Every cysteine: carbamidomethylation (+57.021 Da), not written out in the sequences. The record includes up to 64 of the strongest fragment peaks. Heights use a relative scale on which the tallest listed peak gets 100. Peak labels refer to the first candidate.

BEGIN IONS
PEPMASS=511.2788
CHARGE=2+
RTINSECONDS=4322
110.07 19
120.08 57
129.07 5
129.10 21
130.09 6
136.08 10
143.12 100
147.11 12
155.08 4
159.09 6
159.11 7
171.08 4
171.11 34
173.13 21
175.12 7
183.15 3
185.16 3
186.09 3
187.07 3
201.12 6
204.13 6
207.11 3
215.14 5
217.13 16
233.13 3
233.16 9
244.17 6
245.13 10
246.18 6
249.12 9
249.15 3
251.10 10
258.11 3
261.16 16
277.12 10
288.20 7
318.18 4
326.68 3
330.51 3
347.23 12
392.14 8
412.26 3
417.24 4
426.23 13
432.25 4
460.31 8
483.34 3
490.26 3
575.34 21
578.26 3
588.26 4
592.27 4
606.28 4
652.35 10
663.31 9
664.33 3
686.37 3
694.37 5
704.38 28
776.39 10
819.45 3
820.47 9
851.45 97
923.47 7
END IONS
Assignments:
m/z 120.08: imm F
m/z 129.10: y1-H2O
m/z 130.09: y1-NH3
m/z 143.12: a2
m/z 147.11: y1
m/z 171.11: b2
m/z 173.13: internal TV-CO
m/z 201.12: internal TV
m/z 215.14: internal LT
m/z 246.18: y2
m/z 249.12: internal FE-CO
m/z 277.12: internal FE
m/z 318.18: b3
m/z 347.23: y3
m/z 392.14: internal FED
m/z 426.23: y7++
m/z 460.31: y4
m/z 575.34: y5
m/z 686.37: y6-H2O
m/z 704.38: y6
m/z 851.45: y7
Interpretation: AVFEDLTVK 0.99
Mods: none | Chemical formula: C47H76N10O15 | Calculated monoisotopic mass: 1020.5492 Da | Mass error: -6.0 ppm | Cleavages seen: 7 of 8 | Protein match: Trifunctional enzyme subunit alpha, mitochondrial (Hadha, G3GXQ3) | Position in protein: 447-455 | Species: Cricetulus griseus

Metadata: Species: Cricetulus griseus. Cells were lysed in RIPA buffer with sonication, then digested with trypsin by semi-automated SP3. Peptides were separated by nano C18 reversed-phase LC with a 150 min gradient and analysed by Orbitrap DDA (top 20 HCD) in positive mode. Conditions of this sample: strain: CHO-K1 (monoclonal antibody producing); material: cells; medium: SFM-II; treatment: temperature shift to 31 °C. The protein sample was treated with trypsin for digestion. Instrument: Orbitrap Eclipse (fragmentation by HCD).